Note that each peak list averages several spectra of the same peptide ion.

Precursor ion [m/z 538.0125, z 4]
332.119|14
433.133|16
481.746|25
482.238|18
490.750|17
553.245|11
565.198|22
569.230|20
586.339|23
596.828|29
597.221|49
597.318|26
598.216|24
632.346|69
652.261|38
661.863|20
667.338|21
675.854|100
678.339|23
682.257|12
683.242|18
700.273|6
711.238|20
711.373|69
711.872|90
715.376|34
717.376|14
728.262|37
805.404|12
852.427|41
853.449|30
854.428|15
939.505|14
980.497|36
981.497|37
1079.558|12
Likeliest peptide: FN(deam)NYGMASALVQHEWRPK 75% / FNN(deam)YGMASALVQHEWRPK 25%
Taxon: Zea mays
Annotated peaks (first sequence): 675.85 is y11++; 711.87 is y12++ isotope; 632.35 is y10++; 711.37 is y12++; 597.22 is b5; 852.43 is y6; 981.50 is y7 isotope; 728.26 is b6; 980.50 is y7; 715.38 is y5; 596.83 is y9++; 481.75 is y7-H2O++; 598.22 is b5 isotope; 586.34 is y4; 667.34 is y11-NH3++; 711.24 is b6-NH3; 569.23 is a5; 482.24 is y7-NH3++; 490.75 is y7++; 1079.56 is y8; 805.40 is y14++; 700.27 is a6

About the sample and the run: Biological source: Zea mays. Ion dissociation was performed by CID.